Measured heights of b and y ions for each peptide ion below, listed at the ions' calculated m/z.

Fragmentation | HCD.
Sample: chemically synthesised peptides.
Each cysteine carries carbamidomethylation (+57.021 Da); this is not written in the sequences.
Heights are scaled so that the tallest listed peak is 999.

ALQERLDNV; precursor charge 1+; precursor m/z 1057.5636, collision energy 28
313.187 47 b3
598.331 100 b5
616.341 165 y5
826.442 999 b7
940.485 104 b8

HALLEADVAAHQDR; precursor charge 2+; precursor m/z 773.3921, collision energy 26
175.119 171 y1
209.103 999 b2
322.187 428 b3
418.204 82 y3
435.271 316 b4
555.263 207 y4
564.314 268 b5
626.300 138 y5
635.351 161 b6
669.344 114 y12^2+
697.338 301 y6
704.863 240 y13^2+
750.378 212 b7
796.406 311 y7
849.446 195 b8
911.433 289 y8
920.484 70 b9
982.470 400 y9
991.521 89 b10
1111.513 617 y10
1224.597 658 y11
1337.681 948 y12
1408.718 185 y13

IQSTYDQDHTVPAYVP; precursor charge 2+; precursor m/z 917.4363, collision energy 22
116.071 123 y1
215.139 151 y2
242.150 112 b2
329.182 21 b3
378.202 6 y3
546.292 150 y5
593.293 8 b5
644.794 33 b11^2+
693.320 17 b12^2+
708.320 12 b6
728.839 169 b13^2+
796.865 90 y14^2+
810.370 813 b14^2+
859.905 999 b15^2+
883.467 8 y8
1189.512 16 b10
1241.580 15 y11
1288.580 290 b11
1404.643 8 y12
1456.670 35 b13
1592.723 28 y14
1619.734 69 b14
1718.802 31 b15

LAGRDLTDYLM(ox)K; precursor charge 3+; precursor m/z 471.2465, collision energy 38
147.113 659 y1
185.128 229 b2
257.143 67 b5^2+
285.651 17 y4^2+
294.148 999 y2
398.251 35 b4
407.232 303 y3
421.722 18 b8^2+
503.254 25 b9^2+
513.278 473 b5
570.296 257 y4
614.306 217 y10^2+
626.362 134 b6
649.824 169 y11^2+
685.323 190 y5
727.410 29 b7
786.370 47 y6
842.437 241 b8
1005.500 523 b9

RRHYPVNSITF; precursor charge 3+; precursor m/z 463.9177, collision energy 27
166.086 665 y1
267.134 481 y2
307.169 8 b4^2+
313.210 12 b2
405.230 27 b6^2+
462.252 180 b7^2+
505.768 999 b8^2+
562.310 920 b9^2+
612.833 564 b10^2+
613.332 341 b4

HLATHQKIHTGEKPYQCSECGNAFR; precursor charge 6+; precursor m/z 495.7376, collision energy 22
175.119 198 y1
197.116 71 y3^2+
251.150 45 b2
254.137 49 y4^2+
280.651 28 b5^2+
282.648 39 y5^2+
322.187 550 y2
362.663 147 y6^2+
393.224 999 y3
507.267 634 y4
533.799 54 b9^2+
564.289 508 y5
623.995 110 b16^3+
677.339 129 b17^3+
706.350 163 b18^3+
724.320 136 y6
749.364 300 b19^3+

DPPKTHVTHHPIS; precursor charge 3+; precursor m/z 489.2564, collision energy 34
106.050 182 y1
110.071 343 Imm-H
213.087 171 b2
219.134 72 y2
316.187 560 y3
338.674 44 b6^2+
346.180 59 y6^2+
395.714 28 y7^2+
453.246 119 y4
507.262 46 b9^2+
514.767 106 y9^2+
575.791 146 b10^2+
578.815 99 y10^2+
590.305 57 y5
627.341 999 y11^2+
675.867 57 y12^2+
676.341 120 b6
691.352 179 y6
790.421 51 y7
1028.527 36 y9